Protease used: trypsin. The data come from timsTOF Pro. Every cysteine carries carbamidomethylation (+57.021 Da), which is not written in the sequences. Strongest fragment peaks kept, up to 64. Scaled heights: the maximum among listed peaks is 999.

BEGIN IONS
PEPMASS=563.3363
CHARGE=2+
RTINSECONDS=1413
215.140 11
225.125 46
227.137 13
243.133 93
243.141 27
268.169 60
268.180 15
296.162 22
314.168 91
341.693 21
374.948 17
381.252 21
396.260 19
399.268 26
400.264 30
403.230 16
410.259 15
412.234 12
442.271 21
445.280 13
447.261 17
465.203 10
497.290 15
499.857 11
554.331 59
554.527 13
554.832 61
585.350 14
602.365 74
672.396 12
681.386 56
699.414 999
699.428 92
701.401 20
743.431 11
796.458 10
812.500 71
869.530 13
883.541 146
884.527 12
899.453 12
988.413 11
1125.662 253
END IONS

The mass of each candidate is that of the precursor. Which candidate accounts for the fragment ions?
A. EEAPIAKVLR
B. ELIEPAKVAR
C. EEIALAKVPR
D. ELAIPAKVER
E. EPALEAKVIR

Answer: D
The counts of b and y ions that match are 0 for A, 3 for B, 0 for C, 8 for D and 0 for E.

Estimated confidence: confident
Peaks accounted for: 215.140 [a2], 225.125 [b2-H2O], 243.133 [b2], 296.162 [b3-H2O], 314.168 [b3], 341.693 [y6-NH3++], 396.260 [int PAKV], 403.230 [y3], 442.271 [y8++], 554.331 [p-H2O++], 554.832 [p-NH3++], 602.365 [y5], 699.414 [y6], 812.500 [y7], 883.541 [y8], 1125.662 [p]